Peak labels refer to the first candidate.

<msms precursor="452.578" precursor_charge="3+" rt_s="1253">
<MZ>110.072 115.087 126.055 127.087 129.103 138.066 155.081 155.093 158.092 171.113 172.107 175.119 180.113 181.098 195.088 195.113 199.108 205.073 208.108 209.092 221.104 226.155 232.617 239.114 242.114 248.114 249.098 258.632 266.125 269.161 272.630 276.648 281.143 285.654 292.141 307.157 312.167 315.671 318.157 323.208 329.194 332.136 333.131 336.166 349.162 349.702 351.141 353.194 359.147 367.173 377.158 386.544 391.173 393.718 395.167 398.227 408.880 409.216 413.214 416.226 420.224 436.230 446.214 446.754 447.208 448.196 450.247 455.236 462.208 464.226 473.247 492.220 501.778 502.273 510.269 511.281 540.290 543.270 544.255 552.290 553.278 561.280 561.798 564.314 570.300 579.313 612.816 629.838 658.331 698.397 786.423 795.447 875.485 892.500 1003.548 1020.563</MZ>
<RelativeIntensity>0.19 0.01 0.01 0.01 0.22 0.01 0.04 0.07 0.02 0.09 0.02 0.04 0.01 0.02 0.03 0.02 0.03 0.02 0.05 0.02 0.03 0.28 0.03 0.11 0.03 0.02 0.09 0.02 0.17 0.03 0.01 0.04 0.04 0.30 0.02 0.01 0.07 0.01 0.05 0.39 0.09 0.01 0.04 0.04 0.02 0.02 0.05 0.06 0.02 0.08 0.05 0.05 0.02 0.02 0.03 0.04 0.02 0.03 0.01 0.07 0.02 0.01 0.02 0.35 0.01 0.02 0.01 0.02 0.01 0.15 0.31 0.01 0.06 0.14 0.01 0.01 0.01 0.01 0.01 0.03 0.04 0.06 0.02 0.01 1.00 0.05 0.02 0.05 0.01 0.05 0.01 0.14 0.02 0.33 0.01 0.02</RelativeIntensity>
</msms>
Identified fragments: 175.119 y1; 329.194 y3; 416.226 y4; 473.247 y5; 570.300 y6; 285.654 y6^2; 698.397 y7; 349.702 y7^2; 795.447 y8; 398.227 y8^2; 892.500 y9; 446.754 y9^2; 1020.563 y10; 579.313 y11^2; 386.544 y11^3; 629.838 y12^2; 420.224 y12^3; 199.108 b2; 336.166 b3; 464.226 b4; 232.617 b4^2; 561.280 b5; 281.143 b5^2; 658.331 b6; 786.423 b7; 393.718 b7^2; 158.092 y1-17; 312.167 y3-17; 455.236 y5-18; 552.290 y6-18; 553.278 y6-17; 276.648 y6-18^2; 501.778 y10-18^2; 502.273 y10-17^2; 181.098 b2-18; 318.157 b3-18; 446.214 b4-18; 543.270 b5-18; 544.255 b5-17; 272.630 b5-17^2; 171.113 a2; 436.230 a4; 127.087 int(PG-28); 155.081 int(PG); 195.113 int(PP); 221.104 int(TH-18); 226.155 int(PK); 239.114 int(TH); 242.114 int(PGS); 266.125 int(HQ); 323.208 int(PPK); 349.162 int(THQ-18); 367.173 int(THQ); 564.314 int(PPKPGS); 110.072 immonium H
Peptide: PTHQPPKPGSPGR (99%)
Mods: none; Protein match: Coiled-coil domain-containing protein 97 (CCDC97, Q96F63); Residues: 203-215; Precursor neutral mass: 1354.712 Da; Residues whose order the peaks leave open: P11-G12

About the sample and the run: Source species: Homo sapiens. The peptide ions were fragmented by HCD.